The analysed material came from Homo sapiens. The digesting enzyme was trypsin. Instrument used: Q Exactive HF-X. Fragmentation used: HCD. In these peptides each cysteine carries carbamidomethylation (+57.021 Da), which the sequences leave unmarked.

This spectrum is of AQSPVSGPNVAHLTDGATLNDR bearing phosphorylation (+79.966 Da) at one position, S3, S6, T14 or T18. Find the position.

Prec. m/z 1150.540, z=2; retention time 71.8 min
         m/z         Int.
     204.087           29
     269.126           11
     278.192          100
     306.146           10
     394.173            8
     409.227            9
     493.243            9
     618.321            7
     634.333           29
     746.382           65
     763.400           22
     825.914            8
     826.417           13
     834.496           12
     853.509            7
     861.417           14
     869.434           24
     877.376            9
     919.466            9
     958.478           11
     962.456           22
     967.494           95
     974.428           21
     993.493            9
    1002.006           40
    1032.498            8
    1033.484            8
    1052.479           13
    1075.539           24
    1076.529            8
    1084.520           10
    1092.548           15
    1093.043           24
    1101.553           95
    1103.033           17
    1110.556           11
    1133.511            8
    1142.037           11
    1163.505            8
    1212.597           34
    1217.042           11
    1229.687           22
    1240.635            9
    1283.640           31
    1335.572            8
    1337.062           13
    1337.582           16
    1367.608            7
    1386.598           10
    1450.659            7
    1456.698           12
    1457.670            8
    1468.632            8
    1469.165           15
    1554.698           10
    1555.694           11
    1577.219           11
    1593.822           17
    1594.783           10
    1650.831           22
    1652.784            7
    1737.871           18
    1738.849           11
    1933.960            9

The site that agrees with y17++ at 869.434, y19++ at 967.494 and y17 at 1737.871 is S3 and not S6. The observation of y19++ at 967.494, y11 at 1212.597 and y12 at 1283.640 is consistent with S3 and inconsistent with T14. Checked against y7 at 746.382, y19++ at 967.494 and y11 at 1212.597: S3 fits, no fit for T18. Localized to S3: AQS(ph)PVSGPNVAHLTDGATLNDR.

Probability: 99%
Peak assignments: y5 (618.321) | y7 (746.382) | y8 (861.417) | y9 (962.456) | y10 (1075.539) | y11 (1212.597) | y12 (1283.640) | y15 (1593.822) | y16 (1650.831) | y16++ (825.914) | y17 (1737.871) | y17++ (869.434) | y19 (1933.960) | y19++ (967.494) | b15 (1554.698) | y19-H2O++ (958.478) | y20-H3PO4++ (1002.006) | b3-H3PO4 (269.126) | b10-H3PO4 (919.466) | b13-H3PO4 (1240.635) | p-H3PO4++ (1101.553) | p-NH3++ (1142.037) | y16++ iso1 (826.417) | b15 iso1 (1555.694)